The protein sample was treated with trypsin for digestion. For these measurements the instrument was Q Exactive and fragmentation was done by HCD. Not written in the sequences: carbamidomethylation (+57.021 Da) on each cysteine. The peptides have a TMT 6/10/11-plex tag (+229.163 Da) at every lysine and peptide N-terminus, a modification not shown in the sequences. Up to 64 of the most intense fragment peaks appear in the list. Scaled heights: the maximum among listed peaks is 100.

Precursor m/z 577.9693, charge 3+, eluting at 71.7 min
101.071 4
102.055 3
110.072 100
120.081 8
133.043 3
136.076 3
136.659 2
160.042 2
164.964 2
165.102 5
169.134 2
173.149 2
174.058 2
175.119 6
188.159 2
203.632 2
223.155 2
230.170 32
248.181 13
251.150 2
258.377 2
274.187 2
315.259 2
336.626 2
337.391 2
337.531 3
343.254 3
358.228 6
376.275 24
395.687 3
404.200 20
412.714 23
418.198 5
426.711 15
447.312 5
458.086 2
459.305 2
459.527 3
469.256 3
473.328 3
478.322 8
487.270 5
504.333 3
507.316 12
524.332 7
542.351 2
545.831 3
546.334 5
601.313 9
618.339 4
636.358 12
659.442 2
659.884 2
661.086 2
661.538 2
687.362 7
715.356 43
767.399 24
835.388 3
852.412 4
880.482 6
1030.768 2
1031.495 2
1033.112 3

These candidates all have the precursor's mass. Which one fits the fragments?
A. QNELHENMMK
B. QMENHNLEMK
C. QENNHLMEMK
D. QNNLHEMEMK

C, peptide QENNHLMEMK. Ion types: b and y; matched: 4 for A, 4 for B, 11 for C and 5 for D.

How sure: 0.99
Labelled peaks:
- 376.275: y1
- 507.316: y2
- 636.358: y3
- 767.399: y4
- 880.482: y5
- 358.228: b1
- 487.270: b2
- 601.313: b3
- 715.356: b4
- 852.412: b5
- 426.711: b5^2+
- 469.256: b2-18
- 835.388: b5-17
- 418.198: b5-17^2+
- 687.362: a4
- 223.155: internal HL-28
- 251.150: internal HL
- 101.071: imm(Q)
- 102.055: imm(E)
- 110.072: imm(H)
- 230.170: cleaved tag